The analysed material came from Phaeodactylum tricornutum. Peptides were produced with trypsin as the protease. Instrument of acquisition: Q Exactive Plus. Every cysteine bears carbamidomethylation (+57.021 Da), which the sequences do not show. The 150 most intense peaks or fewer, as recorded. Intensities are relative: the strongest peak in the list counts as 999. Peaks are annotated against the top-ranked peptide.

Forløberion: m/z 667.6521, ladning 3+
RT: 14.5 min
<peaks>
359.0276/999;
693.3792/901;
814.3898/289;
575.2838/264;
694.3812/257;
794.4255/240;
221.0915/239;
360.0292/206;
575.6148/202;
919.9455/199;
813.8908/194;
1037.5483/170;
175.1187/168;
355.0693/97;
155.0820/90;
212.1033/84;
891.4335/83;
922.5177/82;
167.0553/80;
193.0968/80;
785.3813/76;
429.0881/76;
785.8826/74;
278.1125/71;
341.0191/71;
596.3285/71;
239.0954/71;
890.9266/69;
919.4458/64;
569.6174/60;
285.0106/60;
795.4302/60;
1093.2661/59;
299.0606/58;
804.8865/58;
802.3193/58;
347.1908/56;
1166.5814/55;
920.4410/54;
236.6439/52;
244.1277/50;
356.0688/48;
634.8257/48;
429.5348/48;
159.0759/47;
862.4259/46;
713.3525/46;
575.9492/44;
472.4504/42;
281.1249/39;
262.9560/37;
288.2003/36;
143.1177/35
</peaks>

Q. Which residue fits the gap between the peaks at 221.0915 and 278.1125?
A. The separation is 57.0210, consistent with glycine (G) at residue mass 57.0215.

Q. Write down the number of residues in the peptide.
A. The peptide is 20 residues long.

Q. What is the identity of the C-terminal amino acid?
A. R (arginine).

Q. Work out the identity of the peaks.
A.
m/z 175.12: y1
m/z 288.20: y2
m/z 596.33: y5
m/z 693.38: y6
m/z 347.19: y6²⁺
m/z 794.43: y7
m/z 922.52: y8
m/z 1037.55: y9
m/z 1166.58: y10
m/z 713.35: y13²⁺
m/z 785.38: y15²⁺
m/z 813.89: y16²⁺
m/z 862.43: y17²⁺
m/z 890.93: y18²⁺
m/z 919.45: y19²⁺
m/z 221.09: b2
m/z 278.11: b3
m/z 575.28: y10-NH3²⁺
m/z 804.89: y16-H2O²⁺
m/z 193.10: a2
m/z 155.08: int. GP
m/z 159.08: int. SA
m/z 212.10: int. PN
m/z 244.13: int. DK
m/z 694.38: y6 13C
m/z 785.88: y15²⁺ 13C
m/z 795.43: y7 13C
m/z 814.39: y16²⁺ 13C
m/z 891.43: y18²⁺ 13C

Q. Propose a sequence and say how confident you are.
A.
* YGGPGGSASTEDKTPNGHLR - very high, 99%